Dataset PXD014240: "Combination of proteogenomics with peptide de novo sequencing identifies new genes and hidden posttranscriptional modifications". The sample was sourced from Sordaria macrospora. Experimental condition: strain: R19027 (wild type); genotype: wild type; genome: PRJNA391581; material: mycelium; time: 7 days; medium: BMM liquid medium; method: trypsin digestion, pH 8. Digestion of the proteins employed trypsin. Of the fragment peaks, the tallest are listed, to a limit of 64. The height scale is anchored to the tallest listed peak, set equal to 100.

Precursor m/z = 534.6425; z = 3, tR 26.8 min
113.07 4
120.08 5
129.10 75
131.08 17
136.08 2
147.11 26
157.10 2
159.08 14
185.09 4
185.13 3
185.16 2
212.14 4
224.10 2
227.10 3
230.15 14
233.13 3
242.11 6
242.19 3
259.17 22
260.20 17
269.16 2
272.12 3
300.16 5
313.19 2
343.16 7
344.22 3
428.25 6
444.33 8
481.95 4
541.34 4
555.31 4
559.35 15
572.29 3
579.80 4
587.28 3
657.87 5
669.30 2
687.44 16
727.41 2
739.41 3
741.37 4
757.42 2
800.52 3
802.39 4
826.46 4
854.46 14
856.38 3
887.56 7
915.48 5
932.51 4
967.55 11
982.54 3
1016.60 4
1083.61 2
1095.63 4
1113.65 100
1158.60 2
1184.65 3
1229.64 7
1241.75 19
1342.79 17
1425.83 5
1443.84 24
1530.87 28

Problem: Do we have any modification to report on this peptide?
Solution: No modifications to list.

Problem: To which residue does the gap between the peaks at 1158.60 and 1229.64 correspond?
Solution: The spacing of 71.04 matches alanine (A), whose residue mass is 71.04.

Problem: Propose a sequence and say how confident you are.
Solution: ASTTKPESLKDAILK (99%)

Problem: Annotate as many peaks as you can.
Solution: y1-H2O at 129.10, a2 at 131.08, y1 at 147.11, b2 at 159.08, int(AI) at 185.13, int(TK-H2O) at 212.14, int(PE) at 227.10, int(TK) at 230.15, b3-H2O at 242.11, y2-H2O at 242.19, y2 at 260.20, int(DAI) at 300.16, b4-H2O at 343.16, y6++ at 344.22, int(TTKP) at 428.25, y13+++ at 481.95, y5-H2O at 541.34, int(PESLK) at 555.31, y5 at 559.35, b11++ at 579.80, y6 at 687.44, y7 at 800.52, b8 at 802.39, y8 at 887.56, b9 at 915.48, y9 at 1016.60, y10 at 1113.65, b11 at 1158.60, b12 at 1229.64, y11 at 1241.75, y12 at 1342.79, y13-H2O at 1425.83, y13 at 1443.84, y14 at 1530.87